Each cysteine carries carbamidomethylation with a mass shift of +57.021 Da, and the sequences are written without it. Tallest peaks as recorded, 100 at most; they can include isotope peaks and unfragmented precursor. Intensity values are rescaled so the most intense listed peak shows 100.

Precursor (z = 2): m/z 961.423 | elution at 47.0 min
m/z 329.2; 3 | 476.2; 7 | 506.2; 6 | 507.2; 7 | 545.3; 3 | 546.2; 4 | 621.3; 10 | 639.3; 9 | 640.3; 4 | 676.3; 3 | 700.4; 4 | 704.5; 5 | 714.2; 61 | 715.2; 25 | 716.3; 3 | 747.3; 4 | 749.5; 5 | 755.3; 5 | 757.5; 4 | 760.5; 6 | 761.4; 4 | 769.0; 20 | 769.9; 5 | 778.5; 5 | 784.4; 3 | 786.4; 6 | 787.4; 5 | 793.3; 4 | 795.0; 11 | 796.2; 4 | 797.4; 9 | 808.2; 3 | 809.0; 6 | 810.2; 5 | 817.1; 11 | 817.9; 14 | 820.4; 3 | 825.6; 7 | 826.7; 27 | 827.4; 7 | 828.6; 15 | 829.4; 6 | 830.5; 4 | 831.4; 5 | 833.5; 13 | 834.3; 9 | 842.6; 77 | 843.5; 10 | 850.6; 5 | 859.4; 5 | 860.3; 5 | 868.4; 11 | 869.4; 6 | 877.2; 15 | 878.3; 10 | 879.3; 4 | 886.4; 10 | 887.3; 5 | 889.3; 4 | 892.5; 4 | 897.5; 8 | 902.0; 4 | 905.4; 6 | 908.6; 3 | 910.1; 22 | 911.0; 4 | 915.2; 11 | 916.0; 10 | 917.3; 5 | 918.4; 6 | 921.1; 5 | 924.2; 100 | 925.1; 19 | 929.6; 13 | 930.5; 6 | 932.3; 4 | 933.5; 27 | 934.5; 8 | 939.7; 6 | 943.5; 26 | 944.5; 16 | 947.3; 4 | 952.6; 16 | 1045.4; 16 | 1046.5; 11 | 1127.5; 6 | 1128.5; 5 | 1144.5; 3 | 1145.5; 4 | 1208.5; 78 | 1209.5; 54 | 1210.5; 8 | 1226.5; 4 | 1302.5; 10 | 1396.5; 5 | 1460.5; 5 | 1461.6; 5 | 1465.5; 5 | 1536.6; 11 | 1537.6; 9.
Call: WFQSM[Oxidation]VHIYPCAFYG [confident, 99%]
Chemical formula: C92H120N20O22S2
Monoisotopic mass: 1920.8327 Da
Share of listed intensity explained: 50%
Bond coverage: 12 of 14
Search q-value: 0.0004
Precursor neutral mass: 1920.831 Da
Termini: one end was not made by the enzyme
Residues whose order the peaks leave open: S4-M5, P10-C11
Interpreted peaks:
  714.2 y6
  877.2 y7
  1127.5 y9
  1226.5 y10
  1460.5 y12
  795.0 y13^2
  868.4 y14^2
  932.3 b7
  1045.4 b8
  1208.5 b9
  1465.5 b11
  1536.6 b12
  769.0 b12^2
  842.6 b13^2
  924.2 b14^2
  952.6 parent-H2O^2
  715.2 y6 13C
  878.3 y7 13C
  1046.5 b8 13C
  1128.5 y9 13C
  1209.5 b9 13C
  1461.6 y12 13C
  1537.6 b12 13C

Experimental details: Recorded for this sample: run type: standard; material: synthetic tryptic peptide pool. Precursors were fragmented using CID; instrument: Orbitrap Fusion ETD. Fragments were measured at unit resolution, so match them within 0.5 m/z. No biological sample was used; the peptides were synthesised.